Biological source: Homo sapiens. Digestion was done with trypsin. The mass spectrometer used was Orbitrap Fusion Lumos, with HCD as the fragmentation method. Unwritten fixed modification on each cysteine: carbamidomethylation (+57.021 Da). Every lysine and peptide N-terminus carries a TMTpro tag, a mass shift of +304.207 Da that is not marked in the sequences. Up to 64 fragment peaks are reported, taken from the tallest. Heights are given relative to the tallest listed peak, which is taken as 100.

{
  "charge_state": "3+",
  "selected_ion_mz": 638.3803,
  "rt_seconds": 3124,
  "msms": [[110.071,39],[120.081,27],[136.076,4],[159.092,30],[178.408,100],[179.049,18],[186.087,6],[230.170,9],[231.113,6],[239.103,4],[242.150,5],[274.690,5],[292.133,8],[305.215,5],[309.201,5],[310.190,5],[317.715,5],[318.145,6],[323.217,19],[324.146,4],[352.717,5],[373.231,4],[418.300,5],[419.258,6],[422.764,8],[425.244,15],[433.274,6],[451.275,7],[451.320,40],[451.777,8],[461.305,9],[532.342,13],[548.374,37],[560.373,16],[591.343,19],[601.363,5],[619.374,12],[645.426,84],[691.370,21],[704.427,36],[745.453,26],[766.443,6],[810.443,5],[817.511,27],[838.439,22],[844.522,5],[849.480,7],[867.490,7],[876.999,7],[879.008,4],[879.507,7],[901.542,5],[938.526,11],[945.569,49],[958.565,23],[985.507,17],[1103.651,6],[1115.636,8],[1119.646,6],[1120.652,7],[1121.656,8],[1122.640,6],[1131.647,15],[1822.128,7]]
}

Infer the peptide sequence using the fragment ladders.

For precursor m/z 638.3803 and charge 3+: neutral mass 1912.119 Da.

In the y series, reading runs from the C-terminus and begins at water plus a proton (19.018):
y1 451.320: +432.302 = K(+304.21)
y2 548.374: +97.054 = P
y3 645.426: +97.052 = P
Remainder from the last y ion to MH+: 1267.70 = unidentified residues

With a proton (1.007) as the starting point, the b ladder from the N-terminus reads:
b1 419.258: +418.251 = N with the terminal +304.21
b3 591.343: +172.085 = a gap that could be A + T
b4 704.427: +113.084 = L/I
b5 817.511: +113.084 = L/I
b6 945.569: +128.058 = Q
b7 1131.647: +186.078 = W

Across the two ladders, b 1131.647 to the complement of y 645.426: 137.06 = H

Together the steps give N<gap 172.085>LLQWHPPK, with each open stretch written as its mass. Mass does not tell L from I, so L stands for either.

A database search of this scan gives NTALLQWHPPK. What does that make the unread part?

172.085: TA, 172.085 by calculation
Whole peptide: calculated 1912.118 Da, measured 1912.119.

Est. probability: 99%
Annotation:
110.07	immonium H
159.09	immonium W
242.15	int(LQ)
274.69	y(2)++
305.22	cleaved tag
323.22	y(3)++
324.15	int(WH)
419.26	b(1)
451.32	y(1)
548.37	y(2)
591.34	b(3)
645.43	y(3)
704.43	b(4)
817.51	b(5)
945.57	b(6)
1103.65	a(7)
1131.65	b(7)